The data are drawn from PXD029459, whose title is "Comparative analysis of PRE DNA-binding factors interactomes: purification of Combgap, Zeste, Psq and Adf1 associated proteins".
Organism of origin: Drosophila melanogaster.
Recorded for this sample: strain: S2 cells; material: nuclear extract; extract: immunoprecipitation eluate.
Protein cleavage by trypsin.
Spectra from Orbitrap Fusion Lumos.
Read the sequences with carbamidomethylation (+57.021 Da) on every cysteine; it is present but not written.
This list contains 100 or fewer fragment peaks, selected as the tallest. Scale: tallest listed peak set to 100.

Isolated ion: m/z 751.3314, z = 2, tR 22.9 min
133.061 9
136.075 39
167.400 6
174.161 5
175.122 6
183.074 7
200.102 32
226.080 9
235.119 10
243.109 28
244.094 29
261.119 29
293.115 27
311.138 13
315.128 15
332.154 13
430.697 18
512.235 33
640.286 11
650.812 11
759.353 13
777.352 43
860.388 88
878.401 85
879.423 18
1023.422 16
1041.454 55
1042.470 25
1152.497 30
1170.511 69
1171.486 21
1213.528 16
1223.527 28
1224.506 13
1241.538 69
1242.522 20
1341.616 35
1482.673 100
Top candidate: HPAQDDLTYEAQN [secure]
Modified residues: none
Precursor error: +0.1 ppm
Explained intensity: 71%
Bond coverage: 7 of 12
Protein: Troponin C-akin-1 protein (Tina-1, Q9W0Y1)
Neutral mass: 1500.648 Da
Residues the ladder does not order: H1-P2, A3-L7
Peak labels:
  133.06 y1
  261.12 y2
  332.15 y3
  235.12 b2
  777.35 b7
  878.40 b8
  1041.45 b9
  1170.51 b10
  1241.54 b11
  243.11 y2-18
  244.09 y2-17
  315.13 y3-17
  759.35 b7-18
  860.39 b8-18
  430.70 b8-18^2
  512.24 b9-18^2
  1152.50 b10-18
  1223.53 b11-18
  1224.51 b11-17
  200.10 AQ internal
  293.12 YE internal
  136.08 immonium Y